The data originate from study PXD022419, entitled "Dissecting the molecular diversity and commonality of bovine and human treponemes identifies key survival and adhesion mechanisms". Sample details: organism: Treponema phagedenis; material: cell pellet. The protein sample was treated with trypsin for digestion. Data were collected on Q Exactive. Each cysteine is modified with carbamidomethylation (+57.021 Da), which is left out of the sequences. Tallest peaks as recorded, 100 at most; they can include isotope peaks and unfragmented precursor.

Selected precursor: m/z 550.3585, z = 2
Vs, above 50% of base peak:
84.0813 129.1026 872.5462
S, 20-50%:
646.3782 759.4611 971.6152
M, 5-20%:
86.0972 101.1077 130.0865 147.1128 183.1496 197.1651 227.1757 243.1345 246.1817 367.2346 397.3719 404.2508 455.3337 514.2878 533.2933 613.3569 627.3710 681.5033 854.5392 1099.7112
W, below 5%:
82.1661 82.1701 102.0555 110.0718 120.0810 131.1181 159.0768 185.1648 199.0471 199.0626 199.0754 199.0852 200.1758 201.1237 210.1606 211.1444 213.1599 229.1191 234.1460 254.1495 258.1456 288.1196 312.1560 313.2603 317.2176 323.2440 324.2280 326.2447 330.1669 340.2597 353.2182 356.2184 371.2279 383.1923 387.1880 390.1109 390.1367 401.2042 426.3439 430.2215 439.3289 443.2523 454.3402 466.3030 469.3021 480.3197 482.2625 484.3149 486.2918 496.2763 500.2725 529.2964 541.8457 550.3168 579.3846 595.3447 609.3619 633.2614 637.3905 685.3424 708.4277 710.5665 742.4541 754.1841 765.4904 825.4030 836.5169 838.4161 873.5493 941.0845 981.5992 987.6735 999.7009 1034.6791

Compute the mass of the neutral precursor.
The expression (m/z − 1.00728) × 2 evaluates to 1098.702 Da.

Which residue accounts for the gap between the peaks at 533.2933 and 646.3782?
The residue matching the gap of 113.0849 is leucine or isoleucine (L/I), residue mass 113.0841.

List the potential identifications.
  KVLILESAVK | 0.90
  KVIILESAVK | 0.05
Leucine and isoleucine cannot be told apart here.

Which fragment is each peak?
y1+ (147.1128); y2+ (246.1817); y3+ (317.2176); y4+ (404.2508); y5+ (533.2933); y6+ (646.3782); y7+ (759.4611); y8+ (872.5462); y9+ (971.6152); b4+ (454.3402); b8+ (854.5392); y1-H2O+ (129.1026); y1-NH3+ (130.0865); y5-H2O++ (258.1456); y7-H2O++ (371.2279); b2-H2O+ (210.1606); b2-NH3+ (211.1444); b3-H2O+ (323.2440); b3-NH3+ (324.2280); b7-H2O+ (765.4904); b8-H2O+ (836.5169); a1+ (101.1077); a2+ (200.1758); a3+ (313.2603); a4+ (426.3439); parent-NH3++ (541.8457); parent+ (1099.7112); internal-SA (159.0768); internal-VL-CO (185.1648); internal-VL (213.1599); internal-LI (227.1757); internal-LE (243.1345); internal-ESA (288.1196); internal-LES-H2O (312.1560); internal-VLI (326.2447); internal-LES (330.1669); internal-LIL (340.2597); internal-ILE (356.2184); internal-ESAV (387.1880); internal-LESA (401.2042); internal-VLIL (439.3289); internal-ILES (443.2523); internal-LILE (469.3021); imm(K-NH3) (84.0813); imm(L/I) (86.0972); imm(E) (102.0555); y8+ 13C (873.5493)

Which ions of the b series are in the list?
b4 and b8.